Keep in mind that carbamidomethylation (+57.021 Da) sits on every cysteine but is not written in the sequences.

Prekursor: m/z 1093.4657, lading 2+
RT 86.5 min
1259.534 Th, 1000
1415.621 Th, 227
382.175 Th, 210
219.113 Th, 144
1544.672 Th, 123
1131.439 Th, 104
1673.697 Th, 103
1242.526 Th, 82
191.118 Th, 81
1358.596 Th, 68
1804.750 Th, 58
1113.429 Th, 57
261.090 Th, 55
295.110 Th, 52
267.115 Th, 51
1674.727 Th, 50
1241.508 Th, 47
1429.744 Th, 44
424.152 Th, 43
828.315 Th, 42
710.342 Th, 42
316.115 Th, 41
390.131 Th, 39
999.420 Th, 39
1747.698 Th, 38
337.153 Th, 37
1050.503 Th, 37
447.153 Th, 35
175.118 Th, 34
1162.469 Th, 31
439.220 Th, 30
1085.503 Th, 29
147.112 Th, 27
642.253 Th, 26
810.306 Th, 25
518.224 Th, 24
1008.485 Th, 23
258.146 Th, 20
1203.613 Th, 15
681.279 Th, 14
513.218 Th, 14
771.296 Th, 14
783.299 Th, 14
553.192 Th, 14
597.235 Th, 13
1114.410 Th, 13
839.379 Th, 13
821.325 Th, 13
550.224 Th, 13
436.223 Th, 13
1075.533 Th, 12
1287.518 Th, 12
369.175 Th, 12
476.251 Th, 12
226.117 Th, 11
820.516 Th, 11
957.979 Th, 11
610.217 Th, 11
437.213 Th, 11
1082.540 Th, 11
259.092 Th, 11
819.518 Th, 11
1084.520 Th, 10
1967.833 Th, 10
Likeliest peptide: AFYMEEGVPYCERDYEK
Chance of being right: 99%
Not ruled out: none close
Molecular formula: C97H136N22O32S2
Theoretical neutral mass: 2184.9132 Da
Precursor error: +1.6 ppm
Bonds covered: 13 of 16
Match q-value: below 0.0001
Species: Homo sapiens
Residues the ladder does not order: A1-F2, R13-D14, Y15-E16
Peaks accounted for:
m/z 147.112: y(1)
m/z 191.118: a(2)
m/z 219.113: b(2)
m/z 258.146: y(2)-H2O
m/z 259.092: internal EE
m/z 261.090: internal ME
m/z 267.115: internal YM-CO
m/z 295.110: internal YM
m/z 316.115: internal EEG
m/z 382.175: b(3)
m/z 390.131: internal MEE
m/z 424.152: internal YME
m/z 439.220: y(3)
m/z 447.153: internal MEEG
m/z 513.218: b(4)
m/z 553.192: internal YMEE
m/z 642.253: b(5)
m/z 710.342: y(5)
m/z 771.296: b(6)
m/z 810.306: b(7)-H2O
m/z 821.325: internal PYCERD
m/z 828.315: b(7)
m/z 839.379: y(6)
m/z 999.420: y(7)
m/z 1162.469: y(8)
m/z 1241.508: y(9)-H2O
m/z 1242.526: y(9)-NH3
m/z 1259.534: y(9)
m/z 1358.596: y(10)
m/z 1415.621: y(11)
m/z 1544.672: y(12)
m/z 1673.697: y(13)
m/z 1747.698: b(14)
m/z 1804.750: y(14)
m/z 1967.833: y(15)

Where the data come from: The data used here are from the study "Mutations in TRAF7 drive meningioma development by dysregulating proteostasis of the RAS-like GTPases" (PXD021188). The material is from Homo sapiens. Digested with trypsin. Spectrometer: Q Exactive HF.